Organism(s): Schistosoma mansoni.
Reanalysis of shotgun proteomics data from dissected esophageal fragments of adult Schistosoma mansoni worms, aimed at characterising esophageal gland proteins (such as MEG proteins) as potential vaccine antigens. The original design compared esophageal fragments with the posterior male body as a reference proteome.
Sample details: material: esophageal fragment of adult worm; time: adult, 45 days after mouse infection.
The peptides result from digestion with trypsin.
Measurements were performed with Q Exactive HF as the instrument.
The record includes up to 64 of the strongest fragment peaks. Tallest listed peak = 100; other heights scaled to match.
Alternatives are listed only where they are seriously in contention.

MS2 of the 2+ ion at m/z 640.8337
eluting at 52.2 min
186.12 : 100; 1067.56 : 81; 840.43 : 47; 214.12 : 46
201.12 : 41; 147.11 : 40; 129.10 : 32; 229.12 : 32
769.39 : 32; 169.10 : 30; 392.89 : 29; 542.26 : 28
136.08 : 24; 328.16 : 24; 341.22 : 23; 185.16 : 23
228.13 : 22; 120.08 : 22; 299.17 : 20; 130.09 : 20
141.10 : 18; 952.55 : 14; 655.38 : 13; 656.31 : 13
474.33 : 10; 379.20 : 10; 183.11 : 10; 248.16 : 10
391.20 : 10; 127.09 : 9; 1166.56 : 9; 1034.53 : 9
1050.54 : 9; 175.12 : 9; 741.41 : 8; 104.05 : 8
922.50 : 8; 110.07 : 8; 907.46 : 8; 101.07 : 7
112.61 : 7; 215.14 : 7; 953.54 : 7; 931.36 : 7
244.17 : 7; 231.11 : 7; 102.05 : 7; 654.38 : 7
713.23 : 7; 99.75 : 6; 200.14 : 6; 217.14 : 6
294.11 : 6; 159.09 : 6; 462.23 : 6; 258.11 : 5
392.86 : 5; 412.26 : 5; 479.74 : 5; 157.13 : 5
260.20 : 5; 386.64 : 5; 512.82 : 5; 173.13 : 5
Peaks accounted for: 147.11 -> y1; 248.16 -> y2; 379.20 -> y3; 542.26 -> y4; 656.31 -> y5; 769.39 -> y6; 840.43 -> y7; 1067.56 -> y9; 214.12 -> b2; 328.16 -> b3; 129.10 -> y1-H2O; 130.09 -> y1-NH3; 1050.54 -> y9-NH3; 186.12 -> a2; 200.14 -> NL-CO internal; 228.13 -> NL internal; 299.17 -> NLA internal; 391.20 -> LNY internal; 412.26 -> NLAL internal; 462.23 -> ALNY internal; 104.05 -> immonium M; 136.08 -> immonium Y
Top hit: NVNLALNYMTK
Confidence: 99%
Also possible: n/a
PTMs: none
Precursor error: -5.2 ppm
Bonds covered: 9 of 10
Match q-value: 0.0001
Organism: Schistosoma mansoni
Observed mass: 1279.653 Da
Residues whose order the peaks leave open: N1-V2